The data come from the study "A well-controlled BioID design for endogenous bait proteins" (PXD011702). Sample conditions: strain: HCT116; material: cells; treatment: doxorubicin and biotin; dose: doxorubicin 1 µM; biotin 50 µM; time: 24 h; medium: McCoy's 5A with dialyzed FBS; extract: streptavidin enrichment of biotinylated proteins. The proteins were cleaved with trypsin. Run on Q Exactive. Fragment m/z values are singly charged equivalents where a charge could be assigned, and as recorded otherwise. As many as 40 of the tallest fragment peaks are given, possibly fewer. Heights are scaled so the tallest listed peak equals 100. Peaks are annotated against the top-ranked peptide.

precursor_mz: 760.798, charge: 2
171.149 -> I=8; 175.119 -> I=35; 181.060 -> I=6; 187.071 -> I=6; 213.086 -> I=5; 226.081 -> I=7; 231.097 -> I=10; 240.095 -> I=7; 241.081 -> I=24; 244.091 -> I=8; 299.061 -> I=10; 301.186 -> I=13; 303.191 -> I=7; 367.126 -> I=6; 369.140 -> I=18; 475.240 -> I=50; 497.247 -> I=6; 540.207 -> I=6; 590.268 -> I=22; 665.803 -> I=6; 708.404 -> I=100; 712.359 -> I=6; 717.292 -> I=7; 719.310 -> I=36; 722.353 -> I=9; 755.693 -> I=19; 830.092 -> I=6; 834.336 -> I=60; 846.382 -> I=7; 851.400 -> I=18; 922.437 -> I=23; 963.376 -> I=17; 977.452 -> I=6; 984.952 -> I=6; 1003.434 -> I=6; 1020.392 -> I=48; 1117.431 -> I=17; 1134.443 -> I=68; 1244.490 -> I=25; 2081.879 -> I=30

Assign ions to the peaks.
- y1, 175.119
- int GE, 187.071
- a2, 231.097
- b2-18, 241.081
- b3-18, 369.140
- y4, 475.240
- b5-18, 540.207
- y5, 590.268
- y6, 719.310
- y7, 834.336
- y8, 963.376
- y9, 1020.392
- y10, 1134.443
- y11-18, 1244.490

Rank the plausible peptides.
  EEQNGEDEDGGWR - high

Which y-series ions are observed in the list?
y1, y4, y5, y6, y7, y8, y9 and y10.